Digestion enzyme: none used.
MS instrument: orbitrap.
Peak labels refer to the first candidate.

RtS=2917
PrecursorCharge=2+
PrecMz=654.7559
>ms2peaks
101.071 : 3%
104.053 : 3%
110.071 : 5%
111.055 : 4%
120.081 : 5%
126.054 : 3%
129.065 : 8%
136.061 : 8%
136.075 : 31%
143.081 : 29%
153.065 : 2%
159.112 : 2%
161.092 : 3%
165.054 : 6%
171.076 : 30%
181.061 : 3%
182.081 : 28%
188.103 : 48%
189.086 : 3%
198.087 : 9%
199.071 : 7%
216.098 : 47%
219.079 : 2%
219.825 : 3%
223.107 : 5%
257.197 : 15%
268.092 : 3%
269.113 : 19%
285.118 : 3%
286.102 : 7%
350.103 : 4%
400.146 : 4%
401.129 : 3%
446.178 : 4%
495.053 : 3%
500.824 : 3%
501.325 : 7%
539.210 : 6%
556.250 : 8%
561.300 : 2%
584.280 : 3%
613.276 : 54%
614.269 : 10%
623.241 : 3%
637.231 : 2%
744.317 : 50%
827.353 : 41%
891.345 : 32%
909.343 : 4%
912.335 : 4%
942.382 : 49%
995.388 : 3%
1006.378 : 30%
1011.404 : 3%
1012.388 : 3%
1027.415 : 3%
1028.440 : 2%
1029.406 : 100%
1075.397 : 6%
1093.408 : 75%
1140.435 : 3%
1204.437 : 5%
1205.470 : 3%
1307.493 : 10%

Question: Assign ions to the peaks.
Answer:
182.081,y1
269.113,y2
556.250,y4
613.276,y5
744.317,y6
891.345,y7
446.178,y7++
1006.378,y8
1093.408,y9
216.098,b2
827.353,y7-CH4SO
942.382,y8-CH4SO
1029.406,y9-CH4SO
1075.397,y9-H2O
198.087,b2-H2O
199.071,b2-NH3
285.118,b3-H2O
286.102,b3-NH3
400.146,b4-H2O
401.129,b4-NH3
188.103,a2
161.092,internal-TS-CO
171.076,internal-TS-H2O
189.086,internal-TS
219.079,internal-MS
350.103,internal-SDM(ox)
104.053,immonium M
136.075,immonium Y

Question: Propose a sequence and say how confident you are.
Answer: NTSDM(ox)MGRMSY
Posterior probability: 99%

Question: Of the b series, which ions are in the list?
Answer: b2.

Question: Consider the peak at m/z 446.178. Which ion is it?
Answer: The peak at m/z 446.178 is the ion y7++, which here means the last 7 residues (MMGRMSY), charge 2+.

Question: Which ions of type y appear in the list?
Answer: y1, y2, y4, y5, y6, y7, y8 and y9.